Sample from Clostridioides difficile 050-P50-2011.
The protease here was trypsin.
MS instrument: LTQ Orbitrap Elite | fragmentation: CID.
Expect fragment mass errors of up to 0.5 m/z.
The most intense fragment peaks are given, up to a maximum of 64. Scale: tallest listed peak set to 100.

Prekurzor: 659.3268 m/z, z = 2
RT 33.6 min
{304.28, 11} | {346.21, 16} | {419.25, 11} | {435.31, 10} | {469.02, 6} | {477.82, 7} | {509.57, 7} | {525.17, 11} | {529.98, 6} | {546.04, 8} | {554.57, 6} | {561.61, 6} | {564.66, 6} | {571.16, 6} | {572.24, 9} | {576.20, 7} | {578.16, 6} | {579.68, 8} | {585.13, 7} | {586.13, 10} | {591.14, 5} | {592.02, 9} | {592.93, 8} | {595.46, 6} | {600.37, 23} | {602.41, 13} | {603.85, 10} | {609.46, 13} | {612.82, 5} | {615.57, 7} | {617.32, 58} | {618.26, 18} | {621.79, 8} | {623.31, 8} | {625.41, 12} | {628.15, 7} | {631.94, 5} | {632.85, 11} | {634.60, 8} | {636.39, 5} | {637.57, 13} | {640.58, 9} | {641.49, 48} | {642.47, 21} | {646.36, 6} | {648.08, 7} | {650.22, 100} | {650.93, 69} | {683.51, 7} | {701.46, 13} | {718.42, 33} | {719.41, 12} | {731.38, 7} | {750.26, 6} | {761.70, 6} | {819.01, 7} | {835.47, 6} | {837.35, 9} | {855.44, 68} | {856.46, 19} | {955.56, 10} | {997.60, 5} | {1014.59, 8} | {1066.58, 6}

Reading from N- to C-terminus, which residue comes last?
Arginine (R)

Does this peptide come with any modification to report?
None to report.

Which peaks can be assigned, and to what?
650.22 [parent-H2O++]; 855.44 [y7]; 617.32 [y5]; 718.42 [y6]; 600.37 [b5]; 856.46 [y7 13C]; 618.26 [y5 13C]; 346.21 [b3-H2O]; 701.46 [b6]; 719.41 [y6 13C]; 304.28 [y2]; 435.31 [a4]; 1014.59 [b9]; 477.82 [y8++]; 683.51 [b6-H2O]

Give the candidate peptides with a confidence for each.
1. YSLVHTPSEER (confident)

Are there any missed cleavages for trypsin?
No site was missed.

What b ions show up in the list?
b5, b6 and b9.

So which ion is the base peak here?
The annotation at m/z 650.22 is parent-H2O++, which stands for the whole peptide after loss of water.

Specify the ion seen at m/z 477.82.
The signal at m/z 477.82 corresponds to y8++, namely the last 8 residues (VHTPSEER), charge 2+.